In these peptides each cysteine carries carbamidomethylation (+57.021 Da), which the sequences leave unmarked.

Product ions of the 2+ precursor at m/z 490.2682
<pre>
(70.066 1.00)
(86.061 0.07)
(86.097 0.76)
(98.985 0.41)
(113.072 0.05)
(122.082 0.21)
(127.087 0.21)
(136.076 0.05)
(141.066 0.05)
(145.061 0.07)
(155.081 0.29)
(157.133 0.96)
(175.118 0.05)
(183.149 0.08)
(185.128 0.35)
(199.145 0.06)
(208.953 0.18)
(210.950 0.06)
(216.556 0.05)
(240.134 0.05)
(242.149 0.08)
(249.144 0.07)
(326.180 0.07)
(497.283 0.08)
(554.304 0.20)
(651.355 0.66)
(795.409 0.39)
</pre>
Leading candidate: AIGSPGPAGPR
Estimated confidence: 0.99
Modifications: none; Molecular formula: C42H70N14O13; Precursor error: -2.9 ppm; Bonds covered: 6 of 10; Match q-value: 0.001; Protein's organism: Homo sapiens; Observed mass: 978.522 Da; Order not shown by the fragments: A1-I2, P7-P10
Assigned peaks: 70.066 [P immonium], 86.097 [L/I immonium], 127.087 [internal-PG-CO], 145.061 [internal-GS], 155.081 [internal-PG], 157.133 [a2], 175.118 [y1], 185.128 [b2], 242.149 [b3], 249.144 [y5++], 326.180 [y7++], 497.283 [y5], 554.304 [y6], 795.409 [y9]

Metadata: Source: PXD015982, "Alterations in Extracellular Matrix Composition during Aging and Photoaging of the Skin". The sample was obtained from Homo sapiens. Recorded for this sample: material: skin, forearm (sun-exposed); extract: insoluble ECM fraction (CNBr digest). The protease here was trypsin. Data were collected on LTQ Orbitrap Velos.